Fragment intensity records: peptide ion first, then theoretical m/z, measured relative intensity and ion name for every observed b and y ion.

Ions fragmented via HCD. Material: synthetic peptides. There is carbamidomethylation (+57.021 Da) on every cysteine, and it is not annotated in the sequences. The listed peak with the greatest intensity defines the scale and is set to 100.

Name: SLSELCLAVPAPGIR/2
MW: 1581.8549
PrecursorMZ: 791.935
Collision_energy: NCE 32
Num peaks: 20
175.119 4 y1
201.123 9 b2
288.155 4 b3
288.203 1 y2
345.224 1 y3
417.198 6 b4
442.277 13 y4
530.282 4 b5
610.367 100 y6
690.313 2 b6
709.436 30 y7
780.473 39 y8
803.397 1 b7
874.434 1 b8
893.557 21 y9
973.502 1 b9
1053.587 31 y10
1166.671 9 y11
1295.714 2 y12
1382.746 4 y13

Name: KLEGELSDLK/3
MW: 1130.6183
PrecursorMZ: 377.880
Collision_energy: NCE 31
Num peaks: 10
147.113 97 y1
186.118 8 b3^2
242.186 21 b2
260.197 100 y2
371.229 9 b3
375.224 20 y3
428.250 23 b4
462.256 90 y4
557.293 54 b5
575.340 26 y5

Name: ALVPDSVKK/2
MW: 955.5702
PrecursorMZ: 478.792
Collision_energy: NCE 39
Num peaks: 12
147.113 8 y1
185.128 100 b2
275.208 29 y2
284.197 3 b3
337.198 21 y6^2
374.276 5 y3
386.732 1 y7^2
461.308 21 y4
576.335 14 y5
673.388 73 y6
772.456 12 y7
885.540 1 y8

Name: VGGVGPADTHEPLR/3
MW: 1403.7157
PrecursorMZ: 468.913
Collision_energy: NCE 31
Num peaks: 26
157.097 18 b2
175.119 9 y1
214.119 21 b3
288.203 1 y2
313.187 3 b4
326.182 2 y5^2
370.208 1 b5
376.706 6 y6^2
385.256 22 y3
434.220 5 y7^2
469.738 5 y8^2
514.298 10 y4
518.265 39 y9^2
546.775 100 y10^2
559.267 1 b12^2
596.309 9 y11^2
615.809 1 b13^2
624.820 14 y12^2
651.357 9 y5
653.325 39 b8
653.331 39 y13^2
752.405 10 y6
867.432 8 y7
938.469 5 y8
1035.522 7 y9
1092.543 6 y10

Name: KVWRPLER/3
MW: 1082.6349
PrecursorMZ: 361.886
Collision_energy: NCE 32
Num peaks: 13
175.119 27 y1
228.171 1 b2
257.653 3 y4^2
285.679 1 b4^2
304.162 3 y2
335.703 5 y5^2
414.250 1 b3
417.246 3 y3
428.743 52 y6^2
455.269 1 b7^2
478.277 100 y7^2
514.298 35 y4
670.399 1 y5

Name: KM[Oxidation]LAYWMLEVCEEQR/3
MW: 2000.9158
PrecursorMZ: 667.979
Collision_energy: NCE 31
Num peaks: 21
175.119 14 y1
276.138 1 b2
303.178 21 y2
361.150 11 y5^2
389.222 2 b3
405.204 8 b6^2
410.685 6 y6^2
432.220 17 y3
460.259 7 b4
470.725 8 b7^2
561.263 31 y4
623.322 24 b5
721.293 100 y5
809.401 50 b6
820.362 79 y6
940.442 56 b7
949.404 73 y7
1053.526 11 b8
1062.488 39 y8
1182.569 14 b9
1193.529 7 y9

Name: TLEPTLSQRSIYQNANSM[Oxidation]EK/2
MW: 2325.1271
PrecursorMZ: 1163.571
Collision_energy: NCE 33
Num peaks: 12
147.113 16 y1
215.139 55 b2
276.155 14 y2
344.182 20 b3
423.191 36 y3
510.223 41 y4
624.266 19 y5
809.346 21 y7
991.984 100 y17^2
1226.674 22 b11
1389.737 21 b12
1517.796 13 b13

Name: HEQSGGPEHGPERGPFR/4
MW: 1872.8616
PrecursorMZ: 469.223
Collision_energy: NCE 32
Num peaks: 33
175.119 11 y1
198.087 1 b3^2
241.603 1 b4^2
267.109 27 b2
270.114 3 b5^2
298.625 3 b6^2
316.685 8 y5^2
351.518 40 y9^3
395.167 5 b3
419.240 1 y3
426.883 25 y11^3
429.733 18 y7^2
445.890 15 y12^3
458.243 100 y8^2
464.897 8 y13^3
466.876 4 b13^3
476.262 10 y4
480.202 10 b9^2
482.199 6 b4
493.908 8 y14^3
508.713 5 b10^2
526.773 93 y9^2
536.594 1 y15^3
539.221 8 b5
567.257 1 b16^3
579.608 3 y16^3
591.294 28 y10^2
596.242 55 b6
639.821 23 y11^2
668.331 13 y12^2
696.842 15 y13^2
740.358 27 y14^2
822.338 19 b8

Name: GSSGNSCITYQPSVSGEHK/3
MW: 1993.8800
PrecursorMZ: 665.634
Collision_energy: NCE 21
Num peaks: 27
145.061 13 b2
147.113 2 y1
284.172 3 y2
289.114 3 b4
403.157 8 b5
420.714 75 y8^2
470.236 3 y4
484.743 11 y9^2
490.189 4 b6
557.268 14 y5
566.275 9 y10^2
616.799 24 y11^2
650.220 3 b7
673.341 24 y12^2
743.368 9 y7
753.356 29 y13^2
763.304 9 b8
796.872 41 y14^2
840.421 100 y8
853.894 19 y15^2
864.352 13 b9
882.404 28 y16^2
925.921 41 y17^2
968.480 5 y9
1027.415 7 b10
1131.543 3 y10
1155.474 9 b11

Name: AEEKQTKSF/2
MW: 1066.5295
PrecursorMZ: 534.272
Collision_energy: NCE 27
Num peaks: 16
166.086 100 y1
201.087 38 b2
253.118 42 y2
330.130 7 b3
381.213 7 y3
434.232 45 y7^2
451.733 49 b8^2
458.225 8 b4
482.261 9 y4
498.753 12 y8^2
586.283 8 b5
610.320 14 y5
687.331 21 b6
738.414 17 y6
815.426 29 b7
867.457 26 y7